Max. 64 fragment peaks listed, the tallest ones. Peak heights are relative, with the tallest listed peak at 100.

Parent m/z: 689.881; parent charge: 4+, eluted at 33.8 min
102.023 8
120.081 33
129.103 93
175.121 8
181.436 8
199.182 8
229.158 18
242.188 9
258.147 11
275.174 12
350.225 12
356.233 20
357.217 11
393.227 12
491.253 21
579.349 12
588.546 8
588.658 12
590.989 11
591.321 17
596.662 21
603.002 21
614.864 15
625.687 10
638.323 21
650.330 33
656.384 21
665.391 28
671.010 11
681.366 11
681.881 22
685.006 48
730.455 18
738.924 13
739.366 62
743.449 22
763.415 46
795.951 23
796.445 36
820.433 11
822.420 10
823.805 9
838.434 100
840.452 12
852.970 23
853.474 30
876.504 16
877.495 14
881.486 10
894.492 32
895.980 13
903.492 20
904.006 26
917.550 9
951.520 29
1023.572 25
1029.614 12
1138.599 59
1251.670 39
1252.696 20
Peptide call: KNIPVGVAHIQATFNNTIVTFTDQK (near certain)
Chemical formula: C124H198N34O37
Monoisotopic mass: 2755.4657 Da
Bonds covered: 14 of 24
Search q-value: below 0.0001
Protein: Small ribosomal subunit protein uS11 (rpsK, A0A4P6I3G5)
Residues: 13-37
Residues whose order the peaks leave open: K1-I3, P4-I10, T22-D23, Q24-K25
Identified fragments:
- 838.434: y7
- 129.103: y1-H2O
- 739.366: y6
- 120.081: Imm-F
- 894.492: b17-H2O(2+)
- 853.474: b16(2+)+i
- 951.520: y8
- 665.391: b13(2+)
- 795.951: b15(2+)
- 852.970: b16(2+)
- 638.323: y5
- 656.384: b13-H2O(2+)
- 491.253: y4
- 356.233: b3
- 903.492: b17(2+)
- 614.864: b12(2+)
- 738.924: b14(2+)
- 1029.614: b10
- 579.349: b11(2+)
- 275.174: y2
- 820.433: y7-H2O
- 258.147: y2-NH3

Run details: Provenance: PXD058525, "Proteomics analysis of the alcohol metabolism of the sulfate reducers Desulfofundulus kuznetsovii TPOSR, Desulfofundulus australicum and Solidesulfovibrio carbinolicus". Protease used: trypsin. The peptide ions were fragmented by HCD; the mass spectrometer was Orbitrap Exploris 480.